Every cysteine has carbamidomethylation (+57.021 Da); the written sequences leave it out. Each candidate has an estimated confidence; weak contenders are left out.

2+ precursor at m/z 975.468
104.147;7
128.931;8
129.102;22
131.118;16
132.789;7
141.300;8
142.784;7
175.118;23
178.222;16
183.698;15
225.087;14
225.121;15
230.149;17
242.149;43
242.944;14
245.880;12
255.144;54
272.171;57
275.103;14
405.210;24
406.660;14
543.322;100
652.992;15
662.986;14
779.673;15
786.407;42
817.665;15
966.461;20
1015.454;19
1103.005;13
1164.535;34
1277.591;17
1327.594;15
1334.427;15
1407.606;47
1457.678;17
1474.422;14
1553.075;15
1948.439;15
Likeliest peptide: IQYASESRNDQDSAIPR
Assignment confidence: 90%
Bonds covered: 6 of 16
Observed mass: 1948.921 Da
Residues whose order the peaks leave open: I1-Q2, A4-D10, Q11-D12, S13-I15
What each peak is:
  175.118 y1
  272.171 y2
  543.322 y5
  786.407 y7
  242.149 b2
  405.210 b3
  1407.606 b12
  255.144 y2-NH3
  225.121 b2-NH3
  966.461 precursor-H2O 2+

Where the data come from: The sample: run type: standard. MS2 fragmentation method: HCD. The sample consists of synthetic peptides.